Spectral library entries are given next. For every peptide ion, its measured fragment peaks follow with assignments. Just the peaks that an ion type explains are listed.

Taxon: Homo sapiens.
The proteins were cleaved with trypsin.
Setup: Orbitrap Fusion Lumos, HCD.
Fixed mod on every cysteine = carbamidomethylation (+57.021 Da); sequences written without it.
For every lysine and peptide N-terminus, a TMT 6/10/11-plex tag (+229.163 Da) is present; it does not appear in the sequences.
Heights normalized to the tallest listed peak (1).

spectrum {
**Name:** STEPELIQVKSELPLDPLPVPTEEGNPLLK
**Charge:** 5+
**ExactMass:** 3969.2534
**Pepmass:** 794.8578
m/z,rel. int.,Ion
1120.135,1.00,b16 2+ M+1
489.360,0.97,y2
699.496,0.88,y4
957.053,0.71,b13 2+
376.276,0.63,y1
1119.634,0.63,b16 2+
900.510,0.50,b12 2+
886.477,0.41,b6
663.877,0.39,y10 2+
326.171,0.38,internal-PLD
773.389,0.32,b5
183.149,0.31,internal-LP-CO
792.476,0.24,b10 2+
547.292,0.24,b3
350.253,0.23,y4 2+
230.170,0.21,tag ion
628.258,0.20,internal-PTEEGN
602.444,0.18,y3
169.133,0.18,internal-PV-CO
1326.740,0.17,y10
1224.699,0.17,b18 2+
211.144,0.17,internal-LP
870.557,0.13,y6
1062.617,0.13,b15 2+ M+1
761.937,0.13,y12 2+
835.987,0.11,b11 2+
197.128,0.09,internal-PV
1062.110,0.09,b15 2+
1128.644,0.08,y8
1168.172,0.08,b17 2+
457.194,0.08,internal-TEPE
407.266,0.07,internal-PLPV
813.541,0.07,y5
}
Match probability: 0.99

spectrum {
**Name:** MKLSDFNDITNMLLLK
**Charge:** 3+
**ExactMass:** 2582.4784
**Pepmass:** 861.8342
m/z,rel. int.,Ion
705.380,1.00,b8 2+
869.466,0.46,b11 2+
376.276,0.39,y1
230.170,0.35,tag ion
517.309,0.33,b5 2+
489.360,0.30,y2
120.080,0.27,imm(F)
812.448,0.25,b10 2+
715.528,0.25,y4
602.445,0.22,y3
803.436,0.19,b10-H2O 2+
761.921,0.16,b9 2+
934.978,0.15,b12 2+
1061.658,0.13,y7
960.606,0.12,y6
647.866,0.12,b7 2+
1409.738,0.10,b8
856.159,0.07,prec-NH3 3+
201.123,0.06,internal-LS
}
Match probability: 0.99

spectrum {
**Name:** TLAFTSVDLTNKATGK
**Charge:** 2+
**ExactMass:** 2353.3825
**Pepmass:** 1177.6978
m/z,rel. int.,Ion
230.170,1.00,tag ion
1169.197,0.93,prec-NH3 2+
515.341,0.89,b3
331.219,0.73,b1
1064.594,0.57,b8
444.303,0.50,b2
662.407,0.44,b4
763.460,0.37,b5
1290.818,0.32,y8
646.414,0.29,y8 2+ M+1
433.295,0.26,y2
645.912,0.25,y8 2+
1405.843,0.24,y9
962.642,0.21,y5
416.311,0.21,a2
1076.677,0.21,y6
911.536,0.19,y13-H2O 2+
850.492,0.18,b6
534.344,0.18,y3
605.379,0.17,y4
376.276,0.14,y1
}
Match probability: 0.99

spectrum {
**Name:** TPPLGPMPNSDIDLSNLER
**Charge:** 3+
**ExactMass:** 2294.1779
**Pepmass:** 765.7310
m/z,rel. int.,Ion
695.429,1.00,b5
677.417,0.57,b5-H2O
1372.671,0.41,y12
846.433,0.38,y7
230.170,0.37,tag ion
731.406,0.37,y6
923.520,0.32,b7
895.529,0.31,a7
331.218,0.25,b1
959.512,0.24,y8
1161.572,0.23,y10
414.162,0.18,internal-PNSD
1275.616,0.18,y11
618.320,0.18,y5
1074.544,0.18,y9
593.313,0.17,internal-PPLGPM
638.410,0.15,b4
175.118,0.15,y1
212.103,0.13,internal-PN
365.219,0.13,internal-PPLG
1355.647,0.07,y12-NH3
201.124,0.07,internal-LS
1258.590,0.05,y11-NH3
304.163,0.05,y2
184.108,0.05,internal-PN-CO
792.485,0.05,b6
}
Match probability: 0.99

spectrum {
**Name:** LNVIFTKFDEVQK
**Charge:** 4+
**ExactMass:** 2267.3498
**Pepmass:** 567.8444
m/z,rel. int.,Ion
556.366,1.00,b3
504.335,0.60,y2
376.276,0.52,y1
457.298,0.48,b2
800.461,0.48,y9 2+
120.081,0.37,imm(F)
230.170,0.36,tag ion
669.450,0.35,b4
833.483,0.29,b10 2+
528.372,0.26,a3
768.962,0.25,b9 2+
637.916,0.18,b7 2+
487.309,0.17,y2-NH3
726.927,0.16,y8 2+
603.402,0.12,y3
200.139,0.12,internal-VQ-CO
732.444,0.11,y4
791.953,0.10,y9-NH3 2+
721.408,0.09,internal-TKFD
676.404,0.09,y7 2+
343.255,0.08,b1
244.158,0.08,y2-NH3 2+
606.380,0.07,internal-FTK
791.452,0.07,y9-H2O 2+
994.542,0.06,y6
847.474,0.06,y5
588.370,0.06,internal-FTK-H2O
459.311,0.05,internal-TK
816.515,0.05,b5
714.437,0.05,y4-H2O
263.103,0.05,internal-FD
441.304,0.05,internal-TK-H2O
486.323,0.05,y2-H2O
620.364,0.04,internal-KFD
711.446,0.04,b8 2+
749.403,0.04,internal-KFDE
718.420,0.04,y8-NH3 2+
228.134,0.03,internal-VQ
}
Match probability: 0.99

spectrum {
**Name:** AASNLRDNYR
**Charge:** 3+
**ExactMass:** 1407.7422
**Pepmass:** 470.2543
m/z,rel. int.,Ion
573.319,1.00,b4
452.225,0.98,y3
536.290,0.90,b8 2+
567.252,0.89,y4
175.119,0.82,y1
459.276,0.73,b3
372.245,0.69,b2
479.269,0.61,b7 2+
706.326,0.57,y5-NH3
136.076,0.55,imm(Y)
230.170,0.33,tag ion
301.208,0.31,b1
686.400,0.31,b5
554.777,0.30,y9 2+
1091.518,0.25,y9-NH3
819.408,0.24,y6-NH3
158.092,0.24,y1-NH3
338.182,0.21,y2
1020.478,0.21,y8-NH3
550.226,0.19,y4-NH3
435.200,0.18,y3-NH3
464.582,0.17,prec-NH3 3+
441.265,0.17,b3-H2O
933.448,0.15,y7-NH3
421.757,0.14,b6 2+
321.155,0.14,y2-NH3
464.250,0.13,prec-H2O 3+
112.087,0.13,imm(R-NH3)
353.667,0.13,y5-NH3 2+
431.277,0.12,a3
467.230,0.10,y7-NH3 2+
549.241,0.09,y4-H2O
344.250,0.09,a2
527.777,0.09,b8-NH3 2+
}
Match probability: 0.99